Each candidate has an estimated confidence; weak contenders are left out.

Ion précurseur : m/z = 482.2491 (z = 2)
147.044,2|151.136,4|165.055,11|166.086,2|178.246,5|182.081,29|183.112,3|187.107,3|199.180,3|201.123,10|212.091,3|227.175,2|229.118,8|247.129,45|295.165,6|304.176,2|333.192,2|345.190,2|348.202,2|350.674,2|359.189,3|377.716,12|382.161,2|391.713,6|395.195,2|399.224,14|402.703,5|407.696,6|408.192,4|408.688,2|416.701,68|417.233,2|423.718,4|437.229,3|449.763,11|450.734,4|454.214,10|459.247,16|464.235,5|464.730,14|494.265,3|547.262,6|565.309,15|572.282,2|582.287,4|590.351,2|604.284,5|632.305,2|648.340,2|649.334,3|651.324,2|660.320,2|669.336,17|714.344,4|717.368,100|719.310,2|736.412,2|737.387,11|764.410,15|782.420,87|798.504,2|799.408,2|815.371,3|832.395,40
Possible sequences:
1) FRNEGIDL: confident
Theoretical neutral mass: 962.4821 Da; Bond coverage: 5 of 7; Observed mass: 962.484 Da; Order taken from the database: F1-R2, N3-E4
Labelled peaks: 229.118 y2-H2O; 247.129 y2; 304.176 b2; 350.674 b6-NH3^2; 359.189 b6^2; 399.224 y4-H2O; 407.696 b7-H2O^2; 408.192 b7-NH3^2; 416.701 b7^2; 417.233 y4; 547.262 b4; 604.284 b5; 660.320 y6; 717.368 b6; 815.371 b7-NH3; 832.395 b7

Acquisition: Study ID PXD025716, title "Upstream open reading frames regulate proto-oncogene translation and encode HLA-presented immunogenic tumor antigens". This sample is of Homo sapiens origin. HLA class I immunoaffinity purification with pan-HLA antibody W6/32 from CD34-enriched progenitor cells; peptides separated on 25 cm PepMap nano-LC column, 90 min gradient, Orbitrap Fusion Lumos, data-dependent top-speed CID, m/z 400–650. Enzyme field: none; sample not digested. Ion dissociation was performed by CID.